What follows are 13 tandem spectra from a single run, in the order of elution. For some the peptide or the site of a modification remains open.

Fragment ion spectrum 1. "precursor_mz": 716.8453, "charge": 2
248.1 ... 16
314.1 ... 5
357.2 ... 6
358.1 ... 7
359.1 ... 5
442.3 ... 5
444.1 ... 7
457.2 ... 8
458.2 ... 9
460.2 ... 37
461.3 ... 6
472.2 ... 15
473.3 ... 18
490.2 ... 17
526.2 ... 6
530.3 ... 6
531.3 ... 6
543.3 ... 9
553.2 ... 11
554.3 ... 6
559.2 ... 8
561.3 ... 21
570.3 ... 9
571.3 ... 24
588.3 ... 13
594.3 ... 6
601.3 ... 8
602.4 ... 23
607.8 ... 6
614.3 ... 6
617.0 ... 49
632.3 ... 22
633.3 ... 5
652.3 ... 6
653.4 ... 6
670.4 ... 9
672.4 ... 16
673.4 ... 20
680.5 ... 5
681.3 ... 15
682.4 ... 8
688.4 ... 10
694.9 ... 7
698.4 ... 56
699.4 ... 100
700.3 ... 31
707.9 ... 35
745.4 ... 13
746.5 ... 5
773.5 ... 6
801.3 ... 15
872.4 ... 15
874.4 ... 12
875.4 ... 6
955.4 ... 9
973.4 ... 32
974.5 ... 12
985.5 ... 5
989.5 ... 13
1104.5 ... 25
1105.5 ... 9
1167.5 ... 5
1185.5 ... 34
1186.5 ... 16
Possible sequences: {"AEKDDEIATPDTK": "firm, 99%"}
Precursor mass error: +2.2 ppm
What each peak is: 248.1 is y2 | 460.2 is y4 | 561.3 is y5 | 632.3 is y6 | 745.4 is y7 | 874.4 is y8 | 989.5 is y9 | 1104.5 is y10 | 553.2 is y10++ | 617.0 is y11++ | 681.3 is y12++ | 444.1 is b4 | 559.2 is b5 | 801.3 is b7 | 872.4 is b8 | 973.4 is b9 | 1185.5 is b11 | 442.3 is y4-H2O | 543.3 is y5-H2O | 614.3 is y6-H2O | 607.8 is y11-H2O++ | 672.4 is y12-H2O++ | 955.4 is b9-H2O | 1167.5 is b11-H2O | 531.3 is a5 | 707.9 is parent-H2O++ | 461.3 is y4 isotope | 633.3 is y6 isotope | 746.5 is y7 isotope | 875.4 is y8 isotope | 974.5 is b9 isotope | 1105.5 is y10 isotope | 1186.5 is b11 isotope

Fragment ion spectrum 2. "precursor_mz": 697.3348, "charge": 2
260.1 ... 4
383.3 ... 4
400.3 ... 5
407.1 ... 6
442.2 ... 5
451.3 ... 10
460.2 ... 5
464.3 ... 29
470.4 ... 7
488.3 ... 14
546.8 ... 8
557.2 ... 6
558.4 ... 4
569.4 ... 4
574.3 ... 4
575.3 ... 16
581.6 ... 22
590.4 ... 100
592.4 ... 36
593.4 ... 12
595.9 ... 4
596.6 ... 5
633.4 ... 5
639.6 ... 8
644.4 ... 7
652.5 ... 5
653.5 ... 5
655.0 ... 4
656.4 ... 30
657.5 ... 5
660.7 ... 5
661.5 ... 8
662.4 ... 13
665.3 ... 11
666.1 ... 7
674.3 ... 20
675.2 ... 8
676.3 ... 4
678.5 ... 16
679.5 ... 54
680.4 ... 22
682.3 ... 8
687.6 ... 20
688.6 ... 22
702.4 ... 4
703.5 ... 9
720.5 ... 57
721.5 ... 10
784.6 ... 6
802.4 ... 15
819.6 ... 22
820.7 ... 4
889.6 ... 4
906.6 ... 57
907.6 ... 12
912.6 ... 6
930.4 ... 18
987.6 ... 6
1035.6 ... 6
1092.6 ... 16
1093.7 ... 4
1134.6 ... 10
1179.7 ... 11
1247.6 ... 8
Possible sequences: {"DVSGESVQQGM[+15.9949]LK": "firm, 99%"}
Precursor mass error: -0.3 ppm
What each peak is: 260.1 is y2 | 464.3 is y4 | 592.4 is y5 | 720.5 is y6 | 819.6 is y7 | 906.6 is y8 | 1035.6 is y9 | 1092.6 is y10 | 546.8 is y10++ | 1179.7 is y11 | 590.4 is y11++ | 488.3 is b5 | 575.3 is b6 | 674.3 is b7 | 802.4 is b8 | 930.4 is b9 | 987.6 is b10 | 1134.6 is b11 | 1247.6 is b12 | 574.3 is y5-H2O | 702.4 is y6-H2O | 703.5 is y6-NH3 | 889.6 is y8-NH3 | 470.4 is b5-H2O | 656.4 is b7-H2O | 784.6 is b8-H2O | 912.6 is b9-H2O | 460.2 is a5 | 688.6 is parent-H2O++ | 593.4 is y5 isotope | 657.5 is b7-H2O isotope | 675.2 is b7 isotope | 721.5 is y6 isotope | 820.7 is y7 isotope | 907.6 is y8 isotope | 1093.7 is y10 isotope

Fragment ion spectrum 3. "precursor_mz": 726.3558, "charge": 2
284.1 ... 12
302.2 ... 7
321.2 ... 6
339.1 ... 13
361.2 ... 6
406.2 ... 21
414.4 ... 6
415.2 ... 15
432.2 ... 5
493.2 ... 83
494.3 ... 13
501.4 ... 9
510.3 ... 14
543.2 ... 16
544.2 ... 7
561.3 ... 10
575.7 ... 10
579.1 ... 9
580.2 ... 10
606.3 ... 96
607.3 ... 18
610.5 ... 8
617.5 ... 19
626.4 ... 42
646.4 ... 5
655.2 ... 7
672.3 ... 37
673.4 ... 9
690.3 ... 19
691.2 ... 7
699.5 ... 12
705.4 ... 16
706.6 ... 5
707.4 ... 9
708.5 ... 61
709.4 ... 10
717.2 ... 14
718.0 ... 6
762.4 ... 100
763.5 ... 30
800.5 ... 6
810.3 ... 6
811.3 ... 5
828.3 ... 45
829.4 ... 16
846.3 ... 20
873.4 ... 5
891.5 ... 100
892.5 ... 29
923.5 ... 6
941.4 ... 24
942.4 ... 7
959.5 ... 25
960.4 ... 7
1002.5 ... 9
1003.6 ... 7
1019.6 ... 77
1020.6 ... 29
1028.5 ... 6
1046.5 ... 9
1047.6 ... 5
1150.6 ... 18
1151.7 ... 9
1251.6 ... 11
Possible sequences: {"EATMQEGVISSTAK": "firm, 99%"}
Precursor mass error: -0.2 ppm
What each peak is: 406.2 is y4 | 493.2 is y5 | 606.3 is y6 | 705.4 is y7 | 762.4 is y8 | 891.5 is y9 | 1019.6 is y10 | 510.3 is y10++ | 1150.6 is y11 | 575.7 is y11++ | 1251.6 is y12 | 626.4 is y12++ | 561.3 is b5 | 690.3 is b6 | 846.3 is b8 | 959.5 is b9 | 1046.5 is b10 | 873.4 is y9-H2O | 501.4 is y10-H2O++ | 617.5 is y12-H2O++ | 284.1 is b3-H2O | 415.2 is b4-H2O | 543.2 is b5-H2O | 672.3 is b6-H2O | 828.3 is b8-H2O | 941.4 is b9-H2O | 1028.5 is b10-H2O | 717.2 is parent-H2O++ | 494.3 is y5 isotope | 607.3 is y6 isotope | 673.4 is b6-H2O isotope | 691.2 is b6 isotope | 763.5 is y8 isotope | 829.4 is b8-H2O isotope | 892.5 is y9 isotope | 960.4 is b9 isotope | 1020.6 is y10 isotope | 1047.6 is b10 isotope | 1151.7 is y11 isotope

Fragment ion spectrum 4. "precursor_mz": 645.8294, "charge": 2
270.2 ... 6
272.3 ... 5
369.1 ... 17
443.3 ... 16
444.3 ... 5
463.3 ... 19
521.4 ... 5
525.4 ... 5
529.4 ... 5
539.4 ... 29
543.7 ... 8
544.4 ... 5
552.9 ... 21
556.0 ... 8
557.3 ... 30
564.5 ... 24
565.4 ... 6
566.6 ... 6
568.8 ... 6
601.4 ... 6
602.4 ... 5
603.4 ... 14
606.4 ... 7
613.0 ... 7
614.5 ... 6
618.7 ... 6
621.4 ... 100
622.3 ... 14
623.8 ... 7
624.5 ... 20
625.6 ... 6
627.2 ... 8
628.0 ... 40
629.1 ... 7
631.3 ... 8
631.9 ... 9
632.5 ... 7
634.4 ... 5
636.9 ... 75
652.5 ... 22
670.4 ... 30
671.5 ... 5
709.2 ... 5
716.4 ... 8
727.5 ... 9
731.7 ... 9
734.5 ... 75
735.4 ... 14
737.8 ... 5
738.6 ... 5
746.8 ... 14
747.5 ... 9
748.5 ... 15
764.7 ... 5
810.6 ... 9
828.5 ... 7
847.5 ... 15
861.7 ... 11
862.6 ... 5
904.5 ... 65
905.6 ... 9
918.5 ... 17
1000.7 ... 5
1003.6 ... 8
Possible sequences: {"GETVAVIGESGSGK": "tentative, 55%", "GETVAIVGESGSGK": "speculative, 10%", "GETVALVGESGSGK": "speculative, 10%"}
What each peak is (best match): 564.5 is y6 | 621.4 is y7 | 734.5 is y8 | 904.5 is y10 | 1003.6 is y11 | 552.9 is y12++ | 557.3 is b6 | 670.4 is b7 | 727.5 is b8 | 1000.7 is b11 | 603.4 is y7-H2O | 716.4 is y8-H2O | 270.2 is b3-H2O | 539.4 is b6-H2O | 652.5 is b7-H2O | 529.4 is a6 | 828.5 is a9 | 636.9 is parent-H2O++ | 565.4 is y6 isotope | 622.3 is y7 isotope | 671.5 is b7 isotope | 735.4 is y8 isotope | 905.6 is y10 isotope

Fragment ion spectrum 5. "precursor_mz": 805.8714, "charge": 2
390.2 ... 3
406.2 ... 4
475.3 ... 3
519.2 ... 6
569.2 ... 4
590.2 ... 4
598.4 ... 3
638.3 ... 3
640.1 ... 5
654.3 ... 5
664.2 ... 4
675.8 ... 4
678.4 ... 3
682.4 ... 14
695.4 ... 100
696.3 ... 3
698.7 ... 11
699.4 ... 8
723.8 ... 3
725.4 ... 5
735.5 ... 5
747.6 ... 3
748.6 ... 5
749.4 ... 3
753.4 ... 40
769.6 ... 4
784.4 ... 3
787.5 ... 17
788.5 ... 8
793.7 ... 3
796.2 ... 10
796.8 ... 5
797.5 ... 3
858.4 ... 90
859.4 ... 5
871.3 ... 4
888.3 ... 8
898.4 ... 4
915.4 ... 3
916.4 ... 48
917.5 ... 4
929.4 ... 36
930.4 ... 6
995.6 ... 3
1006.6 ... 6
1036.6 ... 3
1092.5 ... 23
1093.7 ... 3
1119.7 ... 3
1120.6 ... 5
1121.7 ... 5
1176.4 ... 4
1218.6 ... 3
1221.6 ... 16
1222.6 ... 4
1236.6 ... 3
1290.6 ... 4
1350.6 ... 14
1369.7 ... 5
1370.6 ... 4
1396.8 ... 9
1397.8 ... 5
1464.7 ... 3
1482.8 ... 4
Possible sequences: {"IFEEYAYPYNSSK": "firm, 99%"}
Precursor mass error: -1.1 ppm
What each peak is: 598.4 is y5 | 695.4 is y6 | 858.4 is y7 | 929.4 is y8 | 1092.5 is y9 | 1221.6 is y10 | 1350.6 is y11 | 675.8 is y11++ | 390.2 is b3 | 519.2 is b4 | 682.4 is b5 | 753.4 is b6 | 916.4 is b7 | 1290.6 is b10 | 1464.7 is b12 | 678.4 is y6-NH3 | 664.2 is b5-H2O | 735.5 is b6-H2O | 898.4 is b7-H2O | 995.6 is b8-H2O | 654.3 is a5 | 725.4 is a6 | 796.8 is parent-H2O++ | 696.3 is y6 isotope | 859.4 is y7 isotope | 917.5 is b7 isotope | 930.4 is y8 isotope | 1222.6 is y10 isotope

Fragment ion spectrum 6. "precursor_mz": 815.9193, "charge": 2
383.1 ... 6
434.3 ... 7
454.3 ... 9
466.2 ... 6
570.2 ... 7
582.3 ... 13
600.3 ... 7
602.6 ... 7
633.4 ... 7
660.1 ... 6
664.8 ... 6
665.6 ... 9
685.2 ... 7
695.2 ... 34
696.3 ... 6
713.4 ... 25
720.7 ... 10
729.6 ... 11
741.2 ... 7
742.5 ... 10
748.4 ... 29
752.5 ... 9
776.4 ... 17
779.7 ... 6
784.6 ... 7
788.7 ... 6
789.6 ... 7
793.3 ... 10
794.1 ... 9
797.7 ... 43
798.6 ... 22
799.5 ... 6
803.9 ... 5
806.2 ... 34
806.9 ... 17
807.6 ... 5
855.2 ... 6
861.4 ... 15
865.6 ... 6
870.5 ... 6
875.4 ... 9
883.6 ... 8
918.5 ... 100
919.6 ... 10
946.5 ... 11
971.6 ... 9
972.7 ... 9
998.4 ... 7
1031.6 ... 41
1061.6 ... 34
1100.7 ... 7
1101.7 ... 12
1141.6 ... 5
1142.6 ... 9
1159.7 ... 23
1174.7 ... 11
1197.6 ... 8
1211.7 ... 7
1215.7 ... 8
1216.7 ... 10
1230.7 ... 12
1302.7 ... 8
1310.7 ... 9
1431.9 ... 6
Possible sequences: {"AQEQIDAVNEVLSSK": "good, 90%"}
Precursor mass error: +1.9 ppm
What each peak is: 434.3 is y4 | 776.4 is y7 | 875.4 is y8 | 946.5 is y9 | 1061.6 is y10 | 1174.7 is y11 | 1302.7 is y12 | 1431.9 is y13 | 570.2 is b5 | 1197.6 is b11 | 1310.7 is b12 | 806.9 is parent-H2O++

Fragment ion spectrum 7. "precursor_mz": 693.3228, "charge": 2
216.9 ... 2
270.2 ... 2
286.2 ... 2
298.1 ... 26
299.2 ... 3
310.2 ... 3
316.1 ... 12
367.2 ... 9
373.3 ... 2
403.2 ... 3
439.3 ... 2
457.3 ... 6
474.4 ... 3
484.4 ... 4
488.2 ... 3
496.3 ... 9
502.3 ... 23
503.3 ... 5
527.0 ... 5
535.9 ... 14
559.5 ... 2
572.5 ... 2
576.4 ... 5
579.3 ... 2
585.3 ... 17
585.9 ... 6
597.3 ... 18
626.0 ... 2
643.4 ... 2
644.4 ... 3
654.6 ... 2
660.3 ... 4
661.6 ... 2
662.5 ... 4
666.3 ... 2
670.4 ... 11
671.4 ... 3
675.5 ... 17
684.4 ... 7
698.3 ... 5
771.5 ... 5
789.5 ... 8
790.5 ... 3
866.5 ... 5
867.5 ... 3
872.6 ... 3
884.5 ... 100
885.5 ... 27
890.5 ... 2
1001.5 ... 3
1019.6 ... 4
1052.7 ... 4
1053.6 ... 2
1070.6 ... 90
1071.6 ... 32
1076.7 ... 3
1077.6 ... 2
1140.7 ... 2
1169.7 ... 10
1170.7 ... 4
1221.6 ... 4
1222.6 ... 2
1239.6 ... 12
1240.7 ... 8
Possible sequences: {"DTVWWTTEGYK": "firm, 99%"}
Precursor mass error: +0.8 ppm
What each peak is: 310.2 is y2 | 367.2 is y3 | 496.3 is y4 | 597.3 is y5 | 698.3 is y6 | 884.5 is y7 | 1070.6 is y8 | 535.9 is y8++ | 1169.7 is y9 | 585.3 is y9++ | 316.1 is b3 | 502.3 is b4 | 789.5 is b6 | 890.5 is b7 | 1019.6 is b8 | 1076.7 is b9 | 1239.6 is b10 | 579.3 is y5-H2O | 866.5 is y7-H2O | 298.1 is b3-H2O | 484.4 is b4-H2O | 670.4 is b5-H2O | 771.5 is b6-H2O | 872.6 is b7-H2O | 1001.5 is b8-H2O | 1221.6 is b10-H2O | 474.4 is a4 | 660.3 is a5 | 684.4 is parent-H2O++ | 503.3 is b4 isotope | 671.4 is b5-H2O isotope | 790.5 is b6 isotope | 867.5 is y7-H2O isotope | 885.5 is y7 isotope | 1071.6 is y8 isotope | 1077.6 is b9 isotope | 1170.7 is y9 isotope | 1240.7 is b10 isotope

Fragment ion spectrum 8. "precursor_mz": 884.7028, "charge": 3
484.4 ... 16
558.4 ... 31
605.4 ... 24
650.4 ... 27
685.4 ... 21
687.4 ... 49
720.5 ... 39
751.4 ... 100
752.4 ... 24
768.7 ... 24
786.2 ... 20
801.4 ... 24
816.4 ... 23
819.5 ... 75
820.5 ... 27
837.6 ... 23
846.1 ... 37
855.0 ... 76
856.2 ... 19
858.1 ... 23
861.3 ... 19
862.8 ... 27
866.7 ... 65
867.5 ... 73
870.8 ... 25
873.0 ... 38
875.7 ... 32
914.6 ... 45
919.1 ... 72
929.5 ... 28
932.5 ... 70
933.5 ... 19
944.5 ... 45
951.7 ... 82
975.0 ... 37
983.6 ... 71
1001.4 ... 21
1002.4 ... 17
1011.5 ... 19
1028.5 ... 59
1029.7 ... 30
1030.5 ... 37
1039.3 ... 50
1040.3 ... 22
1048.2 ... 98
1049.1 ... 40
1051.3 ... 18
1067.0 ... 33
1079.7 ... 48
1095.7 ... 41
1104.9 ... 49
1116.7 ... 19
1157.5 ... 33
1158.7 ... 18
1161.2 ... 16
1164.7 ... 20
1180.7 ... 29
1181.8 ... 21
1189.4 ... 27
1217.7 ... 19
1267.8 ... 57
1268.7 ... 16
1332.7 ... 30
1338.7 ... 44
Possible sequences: {"AMELLEEQGDTDYENYTENMEK": "firm, 99%"}
Precursor mass error: -1.0 ppm
What each peak is: 650.4 is y5 | 751.4 is y6 | 914.6 is y7 | 1028.5 is y8 | 1157.5 is y9 | 855.0 is y14++ | 919.1 is y15++ | 983.6 is y16++ | 1048.2 is y17++ | 1104.9 is y18++ | 1161.2 is y19++ | 558.4 is b5 | 687.4 is b6 | 816.4 is b7 | 944.5 is b8 | 1116.7 is b10 | 1217.7 is b11 | 1332.7 is b12 | 951.7 is b16++ | 1011.5 is y8-NH3 | 752.4 is y6 isotope | 1029.7 is y8 isotope | 1158.7 is y9 isotope

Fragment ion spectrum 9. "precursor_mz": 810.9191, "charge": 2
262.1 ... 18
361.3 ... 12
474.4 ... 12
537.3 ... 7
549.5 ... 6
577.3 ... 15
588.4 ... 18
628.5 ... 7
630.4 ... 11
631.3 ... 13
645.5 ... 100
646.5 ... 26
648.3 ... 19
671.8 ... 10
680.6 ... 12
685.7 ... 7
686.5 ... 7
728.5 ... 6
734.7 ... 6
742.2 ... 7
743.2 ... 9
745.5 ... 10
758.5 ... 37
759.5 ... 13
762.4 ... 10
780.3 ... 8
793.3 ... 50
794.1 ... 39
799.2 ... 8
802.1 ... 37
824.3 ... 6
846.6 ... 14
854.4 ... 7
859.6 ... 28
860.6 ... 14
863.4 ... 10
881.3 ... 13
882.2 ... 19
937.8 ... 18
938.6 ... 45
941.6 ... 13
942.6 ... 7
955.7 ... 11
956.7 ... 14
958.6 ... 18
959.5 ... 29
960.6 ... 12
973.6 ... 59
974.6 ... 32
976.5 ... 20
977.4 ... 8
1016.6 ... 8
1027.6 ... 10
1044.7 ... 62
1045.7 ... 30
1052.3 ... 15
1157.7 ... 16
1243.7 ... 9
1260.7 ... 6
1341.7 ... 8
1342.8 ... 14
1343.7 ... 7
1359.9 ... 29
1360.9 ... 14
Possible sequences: {"FNSDLANTLGNLVSR": "firm, 99%"}
Precursor mass error: -1.9 ppm
What each peak is: 361.3 is y3 | 474.4 is y4 | 588.4 is y5 | 645.5 is y6 | 758.5 is y7 | 859.6 is y8 | 973.6 is y9 | 1044.7 is y10 | 1157.7 is y11 | 1359.9 is y13 | 680.6 is y13++ | 577.3 is b5 | 648.3 is b6 | 762.4 is b7 | 863.4 is b8 | 976.5 is b9 | 1260.7 is b12 | 1027.6 is y10-NH3 | 728.5 is y14-H2O++ | 630.4 is b6-H2O | 631.3 is b6-NH3 | 745.5 is b7-NH3 | 958.6 is b9-H2O | 959.5 is b9-NH3 | 1243.7 is b12-NH3 | 549.5 is a5 | 262.1 is b2 or y2 | 1341.7 is b13-H2O or y13-H2O | 1342.8 is b13-NH3 or y13-NH3 | 802.1 is parent-H2O++ | 646.5 is y6 isotope | 759.5 is y7 isotope | 860.6 is y8 isotope | 960.6 is b9-NH3 isotope | 974.6 is y9 isotope | 977.4 is b9 isotope | 1045.7 is y10 isotope | 1360.9 is y13 isotope

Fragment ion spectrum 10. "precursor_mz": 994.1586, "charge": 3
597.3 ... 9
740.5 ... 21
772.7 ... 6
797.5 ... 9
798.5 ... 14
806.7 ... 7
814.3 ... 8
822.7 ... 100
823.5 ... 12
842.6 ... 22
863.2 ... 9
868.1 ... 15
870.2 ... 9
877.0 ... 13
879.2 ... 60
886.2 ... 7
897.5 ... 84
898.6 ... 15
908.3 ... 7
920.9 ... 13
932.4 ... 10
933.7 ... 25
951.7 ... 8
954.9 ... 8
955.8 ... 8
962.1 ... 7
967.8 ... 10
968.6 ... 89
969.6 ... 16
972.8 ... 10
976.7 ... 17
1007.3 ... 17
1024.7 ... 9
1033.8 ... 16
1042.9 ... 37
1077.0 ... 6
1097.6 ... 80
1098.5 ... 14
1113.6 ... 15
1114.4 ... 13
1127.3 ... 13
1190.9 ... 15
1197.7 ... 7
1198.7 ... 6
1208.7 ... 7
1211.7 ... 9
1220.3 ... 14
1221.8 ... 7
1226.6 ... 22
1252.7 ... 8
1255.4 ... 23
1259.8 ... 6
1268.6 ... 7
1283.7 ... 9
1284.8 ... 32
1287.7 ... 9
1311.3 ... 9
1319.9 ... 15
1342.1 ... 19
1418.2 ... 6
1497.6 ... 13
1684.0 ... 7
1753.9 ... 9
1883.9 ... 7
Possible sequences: {"APEVAETVDNTVGTIDASIEAPQAEEPVK": "good, 90%"}
Precursor mass error: -0.7 ppm
What each peak is: 897.5 is y8 | 968.6 is y9 | 1097.6 is y10 | 1342.1 is y26++ | 597.3 is b6 | 797.5 is b8 | 1226.6 is b12 | 1283.7 is b13 | 1497.6 is b15 | 1684.0 is b17 | 842.6 is b17++ | 886.2 is b18++ | 1883.9 is b19 | 1007.3 is b20++ | 1042.9 is b21++ | 1190.9 is b24++ | 1255.4 is b25++ | 1319.9 is b26++ | 951.7 is y9-NH3 | 1208.7 is b12-H2O | 740.5 is b15-H2O++ | 877.0 is b18-H2O++ | 933.7 is b19-H2O++ | 898.6 is y8 isotope | 969.6 is y9 isotope | 1098.5 is y10 isotope

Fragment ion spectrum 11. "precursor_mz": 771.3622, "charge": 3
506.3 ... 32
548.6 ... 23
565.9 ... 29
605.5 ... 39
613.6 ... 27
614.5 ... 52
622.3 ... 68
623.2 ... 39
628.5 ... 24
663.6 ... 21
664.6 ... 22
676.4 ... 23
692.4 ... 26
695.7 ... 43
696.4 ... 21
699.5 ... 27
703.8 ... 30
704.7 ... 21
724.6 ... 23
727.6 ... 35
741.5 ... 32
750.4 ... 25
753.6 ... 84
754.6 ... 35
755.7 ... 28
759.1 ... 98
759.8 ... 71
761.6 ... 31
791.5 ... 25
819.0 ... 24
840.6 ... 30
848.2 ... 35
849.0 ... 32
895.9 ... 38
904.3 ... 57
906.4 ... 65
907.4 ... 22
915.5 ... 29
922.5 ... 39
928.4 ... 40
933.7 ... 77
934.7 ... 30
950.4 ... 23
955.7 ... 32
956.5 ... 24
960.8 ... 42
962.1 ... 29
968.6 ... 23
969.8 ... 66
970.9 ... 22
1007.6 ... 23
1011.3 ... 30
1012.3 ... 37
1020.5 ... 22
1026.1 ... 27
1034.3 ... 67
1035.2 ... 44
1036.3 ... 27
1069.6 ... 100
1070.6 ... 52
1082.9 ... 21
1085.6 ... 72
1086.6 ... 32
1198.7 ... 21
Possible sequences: {"YHGM[+15.9949]SPILSQLYDDGLMEAR": "firm, 98%"}
Precursor mass error: +1.5 ppm
What each peak is: 506.3 is y4 | 676.4 is y6 | 791.5 is y7 | 906.4 is y8 | 699.5 is y12++ | 915.5 is b8 | 565.9 is b10++ | 622.3 is b11++ | 703.8 is b12++ | 761.6 is b13++ | 819.0 is b14++ | 969.8 is b17++ | 1034.3 is b18++ | 904.3 is b16++ or y16++ | 1069.6 is b19++ or y9 | 907.4 is y8 isotope

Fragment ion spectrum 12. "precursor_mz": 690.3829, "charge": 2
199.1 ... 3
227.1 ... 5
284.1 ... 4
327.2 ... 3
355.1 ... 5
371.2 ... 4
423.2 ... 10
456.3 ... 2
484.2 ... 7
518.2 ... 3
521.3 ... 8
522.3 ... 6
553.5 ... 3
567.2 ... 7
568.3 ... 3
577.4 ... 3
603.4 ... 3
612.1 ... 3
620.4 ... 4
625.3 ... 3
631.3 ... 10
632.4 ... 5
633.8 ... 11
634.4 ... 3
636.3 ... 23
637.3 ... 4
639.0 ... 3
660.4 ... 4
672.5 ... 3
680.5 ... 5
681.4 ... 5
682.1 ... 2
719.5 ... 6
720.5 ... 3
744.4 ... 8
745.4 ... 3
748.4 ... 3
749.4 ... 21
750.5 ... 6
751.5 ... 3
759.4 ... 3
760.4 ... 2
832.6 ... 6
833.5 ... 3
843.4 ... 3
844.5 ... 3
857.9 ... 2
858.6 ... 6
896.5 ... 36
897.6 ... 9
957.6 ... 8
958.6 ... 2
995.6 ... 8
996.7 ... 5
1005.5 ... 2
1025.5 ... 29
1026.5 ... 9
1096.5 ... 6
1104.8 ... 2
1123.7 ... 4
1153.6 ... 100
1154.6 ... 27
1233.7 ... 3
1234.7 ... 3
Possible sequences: {"IIGAEFINVFEK": "firm, 99%"}
Precursor mass error: +1.2 ppm
What each peak is: 423.2 is y3 | 522.3 is y4 | 636.3 is y5 | 749.4 is y6 | 896.5 is y7 | 1025.5 is y8 | 1096.5 is y9 | 1153.6 is y10 | 577.4 is y10++ | 633.8 is y11++ | 227.1 is b2 | 355.1 is b4 | 484.2 is b5 | 631.3 is b6 | 744.4 is b7 | 858.6 is b8 | 957.6 is b9 | 1233.7 is b11 | 199.1 is a2 | 327.2 is a4 | 456.3 is a5 | 603.4 is a6 | 681.4 is parent-H2O++ | 632.4 is b6 isotope | 637.3 is y5 isotope | 745.4 is b7 isotope | 750.5 is y6 isotope | 897.6 is y7 isotope | 958.6 is b9 isotope | 1026.5 is y8 isotope | 1154.6 is y10 isotope | 1234.7 is b11 isotope

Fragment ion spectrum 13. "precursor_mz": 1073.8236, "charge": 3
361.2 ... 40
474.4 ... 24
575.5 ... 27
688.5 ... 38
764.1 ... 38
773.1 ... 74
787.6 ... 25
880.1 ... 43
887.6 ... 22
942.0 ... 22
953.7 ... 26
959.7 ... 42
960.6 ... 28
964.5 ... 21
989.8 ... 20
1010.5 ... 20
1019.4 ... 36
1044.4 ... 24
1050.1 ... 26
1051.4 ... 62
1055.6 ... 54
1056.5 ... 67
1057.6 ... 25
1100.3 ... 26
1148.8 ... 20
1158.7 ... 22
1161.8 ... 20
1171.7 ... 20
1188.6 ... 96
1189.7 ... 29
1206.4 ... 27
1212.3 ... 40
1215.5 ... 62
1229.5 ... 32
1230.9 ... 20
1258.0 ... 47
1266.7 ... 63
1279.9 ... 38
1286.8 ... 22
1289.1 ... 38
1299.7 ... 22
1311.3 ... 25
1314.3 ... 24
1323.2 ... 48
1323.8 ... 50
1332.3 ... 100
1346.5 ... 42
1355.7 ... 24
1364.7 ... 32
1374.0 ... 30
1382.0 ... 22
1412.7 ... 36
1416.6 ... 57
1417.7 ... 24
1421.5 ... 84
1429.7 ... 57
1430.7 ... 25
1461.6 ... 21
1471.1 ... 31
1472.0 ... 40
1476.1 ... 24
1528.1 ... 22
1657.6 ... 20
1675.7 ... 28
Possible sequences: {"DYDYSFNYDYDTLQDLDNGDVITITIK": "firm, 99%"}
Precursor mass error: +1.1 ppm
What each peak is: 361.2 is y3 | 474.4 is y4 | 575.5 is y5 | 688.5 is y6 | 787.6 is y7 | 959.7 is y9 | 1188.6 is y11 | 1416.6 is y13 | 773.1 is y14++ | 880.1 is y16++ | 1019.4 is y18++ | 1215.5 is y21++ | 1332.3 is y23++ | 1471.1 is y25++ | 1346.5 is b10 | 1461.6 is b11 | 1675.7 is b13 | 1266.7 is b21++ | 1323.2 is b22++ | 1374.0 is b23++ | 1171.7 is y11-NH3 | 1314.3 is b22-H2O++ | 1364.7 is b23-H2O++ | 1657.6 is b13-H2O or y15 | 960.6 is y9 isotope | 1189.7 is y11 isotope | 1417.7 is y13 isotope

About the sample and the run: Sample details: medium: YCFA medium. Enzymatic digestion was performed using trypsin. Spectra were acquired by CID fragmentation. Fragment m/z values are accurate only to about 0.5.